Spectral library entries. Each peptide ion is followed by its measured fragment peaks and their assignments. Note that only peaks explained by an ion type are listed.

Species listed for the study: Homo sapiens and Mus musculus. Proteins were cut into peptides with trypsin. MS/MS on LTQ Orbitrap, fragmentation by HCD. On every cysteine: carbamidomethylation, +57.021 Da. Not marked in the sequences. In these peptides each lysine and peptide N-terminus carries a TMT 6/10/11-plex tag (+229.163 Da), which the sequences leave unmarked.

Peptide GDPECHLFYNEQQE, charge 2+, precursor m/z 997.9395
110.071 50 Imm-H
120.081 3 Imm-F
133.043 6 Imm-C(cam)
136.075 8 Imm-Y
148.060 3 y1
223.155 4 HL-CO internal
226.082 2 NE-H2O internal
227.102 3 PE internal
230.170 9 tag ion
244.092 6 NE internal
251.150 5 HL internal
258.108 12 y2-H2O
259.092 6 y2-NH3
270.101 6 CH-CO internal
278.113 7 YN internal
283.144 6 FY-CO internal
287.191 5 b1
298.096 6 CH internal
311.139 3 FY internal
372.151 3 NEQ internal
386.167 5 y3-H2O
387.133 7 PEC internal
402.218 100 b2
407.155 4 YNE internal
411.180 4 CHL internal
499.270 6 b3
519.746 19 b7²⁺
524.191 7 PECH internal
593.281 7 b8²⁺
600.318 12 a4
628.313 45 b4
637.275 7 PECHL internal
760.348 38 a5
784.343 4 PECHLF internal
788.343 95 b5
897.406 24 a6
925.401 32 b6
1010.489 7 a7
1038.485 9 b7
1185.553 3 b8
Reliability: 0.99

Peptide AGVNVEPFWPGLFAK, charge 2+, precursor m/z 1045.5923
120.081 10 Imm-F
155.081 10 PG internal
159.091 17 Imm-W
214.118 4 VN internal
217.133 10 PF-CO internal
230.170 95 tag ion
245.128 15 PF internal
268.165 13 PGL internal
273.212 13 a1
301.207 23 b1
330.233 5 a2
358.228 39 b2
376.275 45 y1
415.233 4 PGLF internal
429.302 32 a3
431.207 6 PFW internal
447.312 31 y2
457.297 36 b3
543.345 13 a4
571.339 99 b4
594.380 29 y3
642.412 37 a5
670.407 41 b5
707.464 7 y4
764.484 10 y5
771.454 23 a6
782.423 5 b6-NH3
799.449 73 b6
861.537 100 y6
896.502 15 b7
1015.576 17 a8
1043.570 23 b8
1047.616 15 y7
1201.653 13 a9
1229.648 7 b9
1291.736 17 y9
Reliability: 0.99

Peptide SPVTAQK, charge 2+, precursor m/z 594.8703
230.170 100 tag ion
280.165 2 PVT-H2O internal
289.207 21 a1
298.176 5 PVT internal
317.202 28 b1
369.213 2 PVTA internal
376.275 27 y1
485.328 7 a3
487.307 4 y2-NH3
504.334 11 y2
513.323 9 b3
575.371 14 y3
614.370 11 b4
657.412 3 a5
676.417 21 y4
685.406 6 b5
775.485 4 y5
813.466 4 b6
872.538 28 y6
Reliability: 0.99